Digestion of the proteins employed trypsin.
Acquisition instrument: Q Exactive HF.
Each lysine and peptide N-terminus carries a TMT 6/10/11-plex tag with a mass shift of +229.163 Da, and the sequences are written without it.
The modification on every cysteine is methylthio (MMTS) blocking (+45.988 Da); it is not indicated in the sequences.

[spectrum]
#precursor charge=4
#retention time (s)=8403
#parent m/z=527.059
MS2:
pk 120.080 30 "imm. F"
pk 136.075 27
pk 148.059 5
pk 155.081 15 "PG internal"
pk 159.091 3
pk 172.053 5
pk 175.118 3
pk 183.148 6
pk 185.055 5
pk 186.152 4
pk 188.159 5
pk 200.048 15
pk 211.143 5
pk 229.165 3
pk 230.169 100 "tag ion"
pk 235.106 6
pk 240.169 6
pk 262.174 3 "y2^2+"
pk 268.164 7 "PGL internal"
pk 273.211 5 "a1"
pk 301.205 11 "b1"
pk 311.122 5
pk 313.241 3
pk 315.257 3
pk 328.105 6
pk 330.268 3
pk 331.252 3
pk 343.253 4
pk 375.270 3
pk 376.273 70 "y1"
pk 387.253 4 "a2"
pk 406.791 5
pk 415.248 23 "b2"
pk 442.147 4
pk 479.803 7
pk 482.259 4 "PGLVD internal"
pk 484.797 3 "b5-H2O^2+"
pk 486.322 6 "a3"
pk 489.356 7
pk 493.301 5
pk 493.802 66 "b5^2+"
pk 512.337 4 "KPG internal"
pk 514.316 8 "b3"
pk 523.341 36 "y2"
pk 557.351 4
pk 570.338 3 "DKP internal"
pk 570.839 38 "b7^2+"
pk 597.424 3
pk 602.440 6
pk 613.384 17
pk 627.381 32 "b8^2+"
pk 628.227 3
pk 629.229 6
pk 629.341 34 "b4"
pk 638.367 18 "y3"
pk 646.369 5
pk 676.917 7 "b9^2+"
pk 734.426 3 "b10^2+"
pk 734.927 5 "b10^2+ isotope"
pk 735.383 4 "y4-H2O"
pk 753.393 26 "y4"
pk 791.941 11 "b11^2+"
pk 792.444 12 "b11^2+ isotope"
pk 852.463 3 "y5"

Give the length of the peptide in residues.
It has 13 residues.

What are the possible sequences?
ANVDKPGLVDDFK
Assignment confidence: 0.99

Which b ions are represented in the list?
b1, b2, b3, b4, b5, b7, b8, b9, b10 and b11.